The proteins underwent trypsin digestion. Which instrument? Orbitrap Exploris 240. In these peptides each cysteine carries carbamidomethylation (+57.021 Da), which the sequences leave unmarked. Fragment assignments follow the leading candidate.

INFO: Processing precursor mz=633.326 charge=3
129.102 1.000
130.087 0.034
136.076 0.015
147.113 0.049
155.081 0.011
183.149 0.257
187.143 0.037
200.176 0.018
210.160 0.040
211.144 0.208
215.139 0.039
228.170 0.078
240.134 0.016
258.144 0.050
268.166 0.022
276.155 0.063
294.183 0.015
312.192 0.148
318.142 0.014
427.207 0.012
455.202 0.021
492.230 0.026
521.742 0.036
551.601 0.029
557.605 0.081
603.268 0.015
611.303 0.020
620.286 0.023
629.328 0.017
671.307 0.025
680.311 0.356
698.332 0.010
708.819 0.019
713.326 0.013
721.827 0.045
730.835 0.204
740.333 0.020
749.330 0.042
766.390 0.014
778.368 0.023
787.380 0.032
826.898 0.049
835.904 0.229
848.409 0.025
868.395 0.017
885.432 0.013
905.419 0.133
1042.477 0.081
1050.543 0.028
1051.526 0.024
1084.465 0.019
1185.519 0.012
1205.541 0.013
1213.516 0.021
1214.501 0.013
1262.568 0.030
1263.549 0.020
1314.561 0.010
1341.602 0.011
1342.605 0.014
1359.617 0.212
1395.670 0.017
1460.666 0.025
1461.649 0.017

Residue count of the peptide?
17 amino acid residues.

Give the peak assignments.
  147.113 y1
  276.155 y2
  492.230 y4
  620.286 y5
  749.330 y6
  905.419 y8
  1042.477 y9
  521.742 y9^2
  1205.541 y10
  1262.568 y11
  1359.617 y12
  680.311 y12^2
  1460.666 y13
  730.835 y13^2
  787.380 y14^2
  835.904 y15^2
  557.605 y15^3
  885.432 y16^2
  228.170 b2
  129.102 y1-18
  130.087 y1-17
  258.144 y2-18
  1341.602 y12-18
  671.307 y12-18^2
  721.827 y13-18^2
  778.368 y14-18^2
  826.898 y15-18^2
  210.160 b2-18
  211.144 b2-17
  200.176 a2
  155.081 int PG
  187.143 int LT-28
  215.139 int LT
  294.183 int PLT-18
  312.192 int PLT
  318.142 int PGY
  455.202 int PGYH
  629.328 int PLTPGY
  136.076 imm Y
  1342.605 y12-18 M+1

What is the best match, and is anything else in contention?
KVPLTPGYHGVEQSEEK (confident, 99%)